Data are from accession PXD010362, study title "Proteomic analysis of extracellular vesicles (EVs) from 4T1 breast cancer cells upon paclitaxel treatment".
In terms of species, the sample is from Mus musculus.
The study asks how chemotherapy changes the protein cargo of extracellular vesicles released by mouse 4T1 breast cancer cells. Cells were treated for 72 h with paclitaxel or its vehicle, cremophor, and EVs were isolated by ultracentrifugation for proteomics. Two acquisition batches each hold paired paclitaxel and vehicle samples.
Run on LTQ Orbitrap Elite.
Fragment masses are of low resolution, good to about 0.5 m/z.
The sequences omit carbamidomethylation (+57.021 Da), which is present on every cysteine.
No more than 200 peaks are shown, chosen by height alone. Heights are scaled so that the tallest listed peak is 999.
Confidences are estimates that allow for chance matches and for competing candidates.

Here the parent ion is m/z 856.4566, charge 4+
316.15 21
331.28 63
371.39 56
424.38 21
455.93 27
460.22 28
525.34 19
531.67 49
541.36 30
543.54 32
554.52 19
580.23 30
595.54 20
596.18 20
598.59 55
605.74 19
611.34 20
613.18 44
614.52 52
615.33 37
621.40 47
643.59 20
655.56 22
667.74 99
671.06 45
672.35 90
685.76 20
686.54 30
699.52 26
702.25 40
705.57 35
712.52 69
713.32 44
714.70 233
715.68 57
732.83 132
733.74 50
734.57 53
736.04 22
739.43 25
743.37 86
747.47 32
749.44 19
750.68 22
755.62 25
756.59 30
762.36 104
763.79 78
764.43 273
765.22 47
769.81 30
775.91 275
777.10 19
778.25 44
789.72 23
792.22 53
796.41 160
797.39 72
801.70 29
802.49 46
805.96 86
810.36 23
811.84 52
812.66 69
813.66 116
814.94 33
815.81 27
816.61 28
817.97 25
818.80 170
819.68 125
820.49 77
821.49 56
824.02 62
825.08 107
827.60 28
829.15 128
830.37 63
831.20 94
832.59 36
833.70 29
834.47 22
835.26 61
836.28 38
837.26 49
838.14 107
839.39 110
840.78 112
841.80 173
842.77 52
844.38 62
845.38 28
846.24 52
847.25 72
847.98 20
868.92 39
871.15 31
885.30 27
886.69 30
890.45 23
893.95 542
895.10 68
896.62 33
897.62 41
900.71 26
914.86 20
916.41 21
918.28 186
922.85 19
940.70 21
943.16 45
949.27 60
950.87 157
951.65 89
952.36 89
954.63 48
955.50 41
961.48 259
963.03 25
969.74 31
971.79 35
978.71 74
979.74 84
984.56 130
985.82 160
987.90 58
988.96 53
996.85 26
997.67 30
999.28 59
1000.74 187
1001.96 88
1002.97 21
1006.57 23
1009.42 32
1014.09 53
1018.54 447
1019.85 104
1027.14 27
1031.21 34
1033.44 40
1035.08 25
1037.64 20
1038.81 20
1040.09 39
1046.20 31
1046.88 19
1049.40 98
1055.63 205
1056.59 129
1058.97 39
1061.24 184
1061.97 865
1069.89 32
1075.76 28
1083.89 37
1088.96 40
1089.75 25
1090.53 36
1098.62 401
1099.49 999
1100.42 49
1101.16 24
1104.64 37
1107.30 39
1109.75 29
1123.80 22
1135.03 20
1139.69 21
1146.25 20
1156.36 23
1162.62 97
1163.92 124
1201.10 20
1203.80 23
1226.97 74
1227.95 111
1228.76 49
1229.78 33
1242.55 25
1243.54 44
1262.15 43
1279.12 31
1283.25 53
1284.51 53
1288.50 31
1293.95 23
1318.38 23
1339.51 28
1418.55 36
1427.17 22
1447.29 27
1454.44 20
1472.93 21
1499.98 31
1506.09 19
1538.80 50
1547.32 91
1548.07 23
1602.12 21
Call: LKETAESVLKKPVVDCVVSVPSFYTDAERR, very high
PTMs: only the fixed ones
Calculated mass: 3421.7915 Da
Precursor mass error: +1.7 ppm
Bond coverage: 13 of 29
Species: Mus musculus
Order not fixed by the main ion series: L1-K2, A5-E6, S7-K10, P12-V13, D15-C16, S19-Y24, T25-A27
Annotation:
331.28 → y2+
460.22 → y3+
672.35 → b6+
714.70 → y12++
732.83 → y19+++
747.47 → y6+
762.36 → b14++
813.66 → y14++
950.87 → y16++
984.56 → y26+++
1000.74 → y17++
1018.54 → y27+++
1061.24 → y28+++
1098.62 → y19++
1099.49 → b10+
1100.42 → b10+ 13C
1162.62 → y20++
1227.95 → b11+
1228.76 → b11+ 13C